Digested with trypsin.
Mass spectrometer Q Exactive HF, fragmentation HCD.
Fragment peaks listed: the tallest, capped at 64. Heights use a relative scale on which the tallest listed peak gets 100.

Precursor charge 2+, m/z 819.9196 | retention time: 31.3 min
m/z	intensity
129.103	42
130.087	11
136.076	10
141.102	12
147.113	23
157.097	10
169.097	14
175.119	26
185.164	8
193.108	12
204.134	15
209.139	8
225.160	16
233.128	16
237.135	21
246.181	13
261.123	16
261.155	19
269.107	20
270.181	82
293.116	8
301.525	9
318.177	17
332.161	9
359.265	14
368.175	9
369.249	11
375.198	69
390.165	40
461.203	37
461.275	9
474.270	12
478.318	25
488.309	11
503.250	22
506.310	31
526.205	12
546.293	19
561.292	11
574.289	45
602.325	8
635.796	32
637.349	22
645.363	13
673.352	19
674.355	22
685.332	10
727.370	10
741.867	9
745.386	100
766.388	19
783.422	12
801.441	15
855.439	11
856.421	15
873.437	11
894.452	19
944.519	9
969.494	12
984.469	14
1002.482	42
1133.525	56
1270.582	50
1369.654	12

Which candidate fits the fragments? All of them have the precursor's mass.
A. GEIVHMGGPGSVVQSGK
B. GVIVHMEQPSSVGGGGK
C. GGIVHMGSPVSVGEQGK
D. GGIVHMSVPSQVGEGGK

B. Totals of matched b and y ions: 2 for A, 22 for B, 3 for C and 5 for D.

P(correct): 99%
Marked peaks:
129.10 → a(2)
130.09 → y(1)-NH3
147.11 → y(1)
157.10 → b(2)
204.13 → y(2)
209.14 → internal-VH-CO
237.14 → internal-VH
261.16 → y(3)
269.11 → internal-HM
270.18 → b(3)
318.18 → y(4)
368.18 → internal-VHM
369.25 → b(4)
375.20 → y(5)
474.27 → y(6)
506.31 → b(5)
526.21 → internal-HMEQ
635.80 → y(13)++
637.35 → b(6)
685.33 → y(14)++
727.37 → y(9)-H2O
741.87 → y(15)++
745.39 → y(9)
766.39 → b(7)
855.44 → y(10)-H2O
856.42 → y(10)-NH3
873.44 → y(10)
894.45 → b(8)
984.47 → y(11)-H2O
1002.48 → y(11)
1133.53 → y(12)
1270.58 → y(13)
1369.65 → y(14)